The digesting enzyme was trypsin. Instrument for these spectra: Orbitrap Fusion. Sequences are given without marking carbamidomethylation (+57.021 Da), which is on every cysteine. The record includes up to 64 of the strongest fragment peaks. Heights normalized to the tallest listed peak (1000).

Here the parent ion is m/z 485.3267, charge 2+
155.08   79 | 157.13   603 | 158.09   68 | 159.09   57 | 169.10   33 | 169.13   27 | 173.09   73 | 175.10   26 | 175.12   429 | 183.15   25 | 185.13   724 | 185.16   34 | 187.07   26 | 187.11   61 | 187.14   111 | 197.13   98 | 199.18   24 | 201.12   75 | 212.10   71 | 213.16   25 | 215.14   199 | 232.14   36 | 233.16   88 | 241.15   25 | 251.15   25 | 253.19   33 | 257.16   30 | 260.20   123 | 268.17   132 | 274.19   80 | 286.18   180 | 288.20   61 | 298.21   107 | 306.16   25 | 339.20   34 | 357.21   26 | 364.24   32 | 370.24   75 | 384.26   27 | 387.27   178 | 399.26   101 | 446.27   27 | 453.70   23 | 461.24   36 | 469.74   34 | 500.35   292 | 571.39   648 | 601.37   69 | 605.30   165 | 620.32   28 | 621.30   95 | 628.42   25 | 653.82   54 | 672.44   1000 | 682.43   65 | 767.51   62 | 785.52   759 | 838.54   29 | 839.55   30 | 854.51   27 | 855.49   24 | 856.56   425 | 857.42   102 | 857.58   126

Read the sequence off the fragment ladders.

A precursor at m/z 485.3267 with charge 2+ means a neutral mass of 968.639 Da.

y ladder as read from the C-terminus, with water plus a proton (19.018) as the base:
y1 175.12: +156.10 = R
y2 274.19: +99.07 = V
y3 387.27: +113.08 = L/I
y4 500.35: +113.08 = L/I
y5 571.39: +71.04 = A
y6 672.44: +101.05 = T
y7 785.52: +113.08 = L/I
y8 856.56: +71.04 = A
From the last y ion to the whole peptide (MH+): 113.09 = L/I

b-ion ladder, read starting at the N-terminus, from a single proton (1.007):
b2 185.13: +184.12 = possibly A + L/I (order not shown)
b3 298.21: +113.08 = L/I
b4 399.26: +101.05 = T

Match = LALTALLVR, mass (calc.) = 968.638 Da. The steps do not tell L from I, so the letters chosen there are not shown by the ladders.

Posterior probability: 0.99
Matched peaks: 175.12 (y1) | 274.19 (y2) | 387.27 (y3) | 500.35 (y4) | 571.39 (y5) | 672.44 (y6) | 785.52 (y7) | 856.56 (y8) | 185.13 (b2) | 298.21 (b3) | 399.26 (b4) | 158.09 (y1-NH3) | 257.16 (y2-NH3) | 370.24 (y3-NH3) | 767.51 (y7-H2O) | 384.26 (y7-H2O++) | 838.54 (y8-H2O) | 157.13 (a2) | 155.08 (internal-TA-H2O) | 173.09 (internal-TA) | 185.16 (internal-LV-CO) | 187.14 (internal-LT-CO) | 197.13 (internal-LT-H2O) | 213.16 (internal-LV) | 215.14 (internal-LT) | 268.17 (internal-ALT-H2O) | 286.18 (internal-ALT) | 357.21 (internal-ALTA) | 839.55 (y8-H2O 13C)